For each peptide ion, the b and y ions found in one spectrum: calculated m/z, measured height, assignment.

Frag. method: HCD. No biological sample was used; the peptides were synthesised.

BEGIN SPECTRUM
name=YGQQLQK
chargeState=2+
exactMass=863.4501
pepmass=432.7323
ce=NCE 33
# mz	RA	annotation
147.113	80	y1
221.092	18	b2
275.171	20	y2
349.151	11	b3
388.255	28	y3
516.314	19	y4
644.373	12	y5
701.394	100	y6
END SPECTRUM

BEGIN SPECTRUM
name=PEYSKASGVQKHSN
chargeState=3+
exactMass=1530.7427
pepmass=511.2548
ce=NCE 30
# mz	RA	annotation
133.061	6	y1
220.093	15	y2
227.103	48	b2
307.156	3	y5++
338.669	6	b6++
357.152	24	y3
382.185	3	b7++
390.166	12	b3
410.695	3	b8++
428.717	9	y8++
460.230	3	b9++
464.236	9	y9++
477.198	6	b4
485.247	12	y4
528.283	9	y10++
571.799	21	y11++
588.306	6	b11++
605.293	6	b5
613.305	18	y5
653.331	100	y12++
656.836	6	b12++
676.330	3	b6
700.352	15	b13++
712.374	3	y6
717.852	70	y13++
769.395	12	y7
856.427	12	y8
919.452	3	b9
927.464	9	y9
END SPECTRUM

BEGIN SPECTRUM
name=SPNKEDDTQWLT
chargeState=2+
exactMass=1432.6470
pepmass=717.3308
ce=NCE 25
# mz	RA	annotation
120.066	4	y1
185.092	4	b2
233.150	40	y2
299.135	1	b3
419.229	12	y3
427.230	11	b4
444.191	2	b8++
508.220	24	b9++
547.287	2	y4
556.273	6	b5
601.260	100	b10++
657.802	55	b11++
671.299	7	b6
673.815	2	y11++
786.326	8	b7
887.374	8	b8
1015.433	76	b9
1201.512	42	b10
1249.570	1	y10
1314.596	1	b11
END SPECTRUM

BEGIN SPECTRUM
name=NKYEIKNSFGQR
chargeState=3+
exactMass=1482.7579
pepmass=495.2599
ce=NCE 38
# mz	RA	annotation
136.074	28	imm. Y
175.119	30	y1
243.145	19	b2
254.137	2	y4++
360.199	63	y3
388.719	1	b6++
406.208	17	b3
418.722	18	y7++
475.264	11	y8++
489.256	2	b8++
507.267	48	y4
535.251	14	b4
539.786	4	y9++
594.299	85	y5
621.317	12	y10++
648.335	12	b5
685.365	3	y11++
708.342	100	y6
776.430	2	b6
836.437	32	y7
949.521	15	y8
1078.564	6	y9
1241.627	2	y10
END SPECTRUM

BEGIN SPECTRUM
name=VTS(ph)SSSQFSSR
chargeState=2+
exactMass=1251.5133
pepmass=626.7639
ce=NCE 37
# mz	RA	annotation
175.119	22	y1
201.123	32	b2
262.151	19	y2
349.183	51	y3
496.251	88	y4
624.310	50	y5
711.342	100	y6
798.374	95	y7
885.406	57	y8
1052.404	8	y9
END SPECTRUM

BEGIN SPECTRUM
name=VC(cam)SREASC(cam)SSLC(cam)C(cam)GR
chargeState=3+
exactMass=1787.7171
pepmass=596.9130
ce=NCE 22
# mz	RA	annotation
175.119	2	y1
232.140	7	y2
260.106	20	b2
276.604	11	y4++
333.147	15	y5++
352.163	6	b6++
376.663	8	y6++
392.171	21	y3
395.679	6	b7++
420.179	10	y7++
475.695	18	b8++
500.194	15	y8++
519.211	14	b9++
543.710	4	y9++
552.202	100	y4
562.727	17	b10++
579.228	7	y10++
619.269	12	b11++
665.286	50	y5
699.284	6	b12++
703.319	9	b6
721.800	2	y12++
752.318	44	y6
765.316	76	y13++
779.299	2	b13++
790.351	15	b7
839.350	40	y7
845.332	52	y14++
950.382	12	b8
999.380	6	y8
1037.414	6	b9
1086.412	4	y9
1124.446	12	b10
1237.530	5	b11
END SPECTRUM